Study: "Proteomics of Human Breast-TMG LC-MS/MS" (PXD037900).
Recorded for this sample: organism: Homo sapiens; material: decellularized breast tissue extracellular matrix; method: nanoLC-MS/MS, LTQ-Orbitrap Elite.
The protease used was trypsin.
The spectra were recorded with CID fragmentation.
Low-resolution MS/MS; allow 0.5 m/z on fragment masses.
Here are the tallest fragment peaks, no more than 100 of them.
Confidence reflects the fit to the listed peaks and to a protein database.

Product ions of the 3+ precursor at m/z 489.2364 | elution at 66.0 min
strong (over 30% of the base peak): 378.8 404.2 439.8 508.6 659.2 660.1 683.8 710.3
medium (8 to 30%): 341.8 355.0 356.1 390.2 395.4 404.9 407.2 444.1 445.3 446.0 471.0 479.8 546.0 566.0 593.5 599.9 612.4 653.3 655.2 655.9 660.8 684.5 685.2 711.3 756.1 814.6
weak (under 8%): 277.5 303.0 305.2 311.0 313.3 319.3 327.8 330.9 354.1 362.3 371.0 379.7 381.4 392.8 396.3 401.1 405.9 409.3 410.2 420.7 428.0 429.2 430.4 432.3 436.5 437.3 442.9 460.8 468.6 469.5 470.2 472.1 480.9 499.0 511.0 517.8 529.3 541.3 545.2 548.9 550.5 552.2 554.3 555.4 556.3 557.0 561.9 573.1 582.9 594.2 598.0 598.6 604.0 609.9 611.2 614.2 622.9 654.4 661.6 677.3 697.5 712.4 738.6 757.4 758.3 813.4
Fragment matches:
* 546.0 = y6
* 659.2 = y7 +P(ox)
* 756.1 = y8 +P
* 378.8 = y8++
* 407.2 = y9++ +G
* 655.2 = y14++
* 683.8 = y15++ +G
* 428.0 = b4
* 653.3 = b7 +GPA
* 710.3 = b8 +G
* 356.1 = b8++
* 404.2 = b9++ +P
* 508.6 = b12-H2O++
* 654.4 = b7 M+1
* 660.1 = y7 M+1
* 711.3 = b8 M+1
Peptide matches:
#1 VGDRGPAGPP(ox)GGP(ox)GDK (90%)
Modifications: oxidation on P10 and oxidation on P13
Mass error: -5.7 ppm
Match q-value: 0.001
Neutral mass: 1464.687 Da
Residues whose order the peaks leave open: D3-R4, G5-A7, G11-K16